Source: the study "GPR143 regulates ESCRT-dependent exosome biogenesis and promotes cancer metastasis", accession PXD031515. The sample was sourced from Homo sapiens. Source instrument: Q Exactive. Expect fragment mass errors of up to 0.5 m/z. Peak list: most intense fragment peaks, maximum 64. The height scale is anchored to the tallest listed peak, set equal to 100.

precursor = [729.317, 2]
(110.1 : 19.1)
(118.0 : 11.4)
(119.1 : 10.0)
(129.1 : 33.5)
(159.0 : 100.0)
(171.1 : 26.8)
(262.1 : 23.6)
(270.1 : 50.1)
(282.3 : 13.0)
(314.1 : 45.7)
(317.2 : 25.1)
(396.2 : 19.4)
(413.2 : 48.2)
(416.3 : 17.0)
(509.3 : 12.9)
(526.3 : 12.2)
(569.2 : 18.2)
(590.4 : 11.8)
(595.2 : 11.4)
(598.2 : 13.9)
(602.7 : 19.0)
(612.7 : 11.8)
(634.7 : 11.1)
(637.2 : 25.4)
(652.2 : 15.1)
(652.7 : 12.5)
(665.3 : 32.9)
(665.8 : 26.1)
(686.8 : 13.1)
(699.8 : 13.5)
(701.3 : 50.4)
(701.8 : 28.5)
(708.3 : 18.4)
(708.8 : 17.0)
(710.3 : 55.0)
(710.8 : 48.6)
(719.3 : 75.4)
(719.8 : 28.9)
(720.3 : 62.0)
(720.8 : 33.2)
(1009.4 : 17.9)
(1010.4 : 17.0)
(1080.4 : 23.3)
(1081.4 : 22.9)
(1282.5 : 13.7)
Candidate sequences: no reliable match
Precursor neutral mass: 1456.619 Da